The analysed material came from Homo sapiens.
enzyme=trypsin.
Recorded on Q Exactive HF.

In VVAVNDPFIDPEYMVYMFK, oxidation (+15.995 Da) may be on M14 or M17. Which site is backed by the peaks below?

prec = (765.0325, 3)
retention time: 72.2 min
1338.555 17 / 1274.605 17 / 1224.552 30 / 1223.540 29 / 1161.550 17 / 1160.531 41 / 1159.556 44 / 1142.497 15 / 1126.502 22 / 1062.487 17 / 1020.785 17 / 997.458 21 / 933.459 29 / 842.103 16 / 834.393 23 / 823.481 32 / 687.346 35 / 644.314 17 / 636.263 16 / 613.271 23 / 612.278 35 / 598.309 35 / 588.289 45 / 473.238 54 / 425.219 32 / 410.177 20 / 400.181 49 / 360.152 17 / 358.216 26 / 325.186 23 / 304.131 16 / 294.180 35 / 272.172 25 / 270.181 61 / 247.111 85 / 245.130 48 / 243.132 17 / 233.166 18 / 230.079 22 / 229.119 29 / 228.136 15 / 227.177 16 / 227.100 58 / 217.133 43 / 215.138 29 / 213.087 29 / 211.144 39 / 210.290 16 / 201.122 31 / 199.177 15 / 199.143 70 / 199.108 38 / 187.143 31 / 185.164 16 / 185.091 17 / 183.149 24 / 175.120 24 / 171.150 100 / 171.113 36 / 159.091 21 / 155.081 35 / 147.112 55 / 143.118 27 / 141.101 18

The residue carrying it is M14: VVAVNDPFIDPEYM(ox)VYMFK. y3 at 425.219, y4 at 588.289 and y5 at 687.346 can be explained by M14 but not by M17.

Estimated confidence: very high
Assignments:
147.11	y1
294.18	y2
425.22	y3
588.29	y4
687.35	y5
834.39	y6
997.46	y7
1126.50	y8
1223.54	y9
612.28	y9²⁺
1338.56	y10
199.14	b2
270.18	b3
598.31	b6
1062.49	y8-CH4SO
171.15	a2
360.15	int DPF
400.18	int AVND
473.24	int DPFI
636.26	int PEYM(ox)V
1224.55	y9 iso1